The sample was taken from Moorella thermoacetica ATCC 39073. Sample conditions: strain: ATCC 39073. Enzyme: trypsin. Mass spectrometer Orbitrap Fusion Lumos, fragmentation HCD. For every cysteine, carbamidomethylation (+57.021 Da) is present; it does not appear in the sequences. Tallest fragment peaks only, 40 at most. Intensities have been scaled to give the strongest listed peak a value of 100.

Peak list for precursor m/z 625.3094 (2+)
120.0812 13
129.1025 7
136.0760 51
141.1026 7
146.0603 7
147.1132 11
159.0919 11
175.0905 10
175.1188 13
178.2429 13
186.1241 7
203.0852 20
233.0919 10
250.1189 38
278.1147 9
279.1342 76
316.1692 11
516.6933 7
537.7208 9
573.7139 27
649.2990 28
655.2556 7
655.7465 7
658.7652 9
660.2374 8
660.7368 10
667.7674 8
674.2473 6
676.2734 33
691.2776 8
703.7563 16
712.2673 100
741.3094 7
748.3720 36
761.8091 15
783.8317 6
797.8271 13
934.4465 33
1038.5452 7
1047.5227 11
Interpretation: MALWVMEVDR
How sure: very strong
Modifications: none | Molecular formula: C55H88N14O15S2 | Calculated monoisotopic mass: 1248.5995 Da | Precursor error: +3.8 ppm | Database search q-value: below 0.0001 | Measured neutral mass: 1248.604 Da
Fragment matches: 175.12 y1 +R, 649.30 y5, 748.37 y6 +V, 934.45 y7 +W, 1047.52 y8 +L, 203.09 b2 +MA, 316.17 b3 +L, 175.09 a2, 159.09 imm W